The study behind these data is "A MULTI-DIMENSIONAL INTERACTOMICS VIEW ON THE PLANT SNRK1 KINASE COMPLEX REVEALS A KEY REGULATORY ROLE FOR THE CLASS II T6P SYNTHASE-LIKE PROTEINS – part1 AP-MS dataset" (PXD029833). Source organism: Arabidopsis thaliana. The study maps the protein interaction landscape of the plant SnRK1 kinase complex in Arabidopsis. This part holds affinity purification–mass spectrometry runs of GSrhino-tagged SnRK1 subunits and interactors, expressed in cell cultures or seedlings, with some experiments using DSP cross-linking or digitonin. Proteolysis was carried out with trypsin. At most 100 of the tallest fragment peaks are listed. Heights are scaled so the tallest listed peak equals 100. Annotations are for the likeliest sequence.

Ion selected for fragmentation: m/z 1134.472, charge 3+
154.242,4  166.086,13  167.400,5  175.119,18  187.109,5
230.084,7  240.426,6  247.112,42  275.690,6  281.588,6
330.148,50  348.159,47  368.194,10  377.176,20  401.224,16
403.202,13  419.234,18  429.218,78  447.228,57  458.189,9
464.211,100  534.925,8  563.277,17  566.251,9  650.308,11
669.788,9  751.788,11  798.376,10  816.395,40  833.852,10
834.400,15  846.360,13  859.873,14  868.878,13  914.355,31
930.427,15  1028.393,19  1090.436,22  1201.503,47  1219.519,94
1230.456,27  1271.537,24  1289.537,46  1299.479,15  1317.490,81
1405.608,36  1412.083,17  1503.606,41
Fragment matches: y1 +R = 175.12, y3 +SD = 377.18, y4 +S = 464.21, y5 +V = 563.28, y6 +S = 650.31, y8 +PS[+79.9663] = 914.36, y9 +N = 1028.39, y11 +SD = 1230.46, y12 +S = 1317.49, y14 +SV = 1503.61, b2 +VM[+15.9949] = 247.11, b3 +T = 348.16, b4 +V = 447.23, y8-H3PO4 = 816.40, y9-H3PO4 = 930.43, y12-H3PO4 = 1219.52, y12-H2O = 1299.48, y14-H3PO4 = 1405.61, b3-H2O = 330.15, b4-H2O = 429.22, a4 = 419.23, int VS = 187.11, int VPGN = 368.19
Best match: VM[+15.9949]TVPGNVSEFDEDQAYSVSSDNPS[+79.9663]SVSSDR (more likely than not, 80%) or VM[+15.9949]TVPGNVSEFDEDQAYSVSSDNPSS[+79.9663]VSSDR (less likely, 5%)
From protein: Probable alpha,alpha-trehalose-phosphate synthase [UDP-forming] 7 (TPS7, Q9LMI0)
Residues: 30-60
Species: Arabidopsis thaliana
Observed mass: 3400.394 Da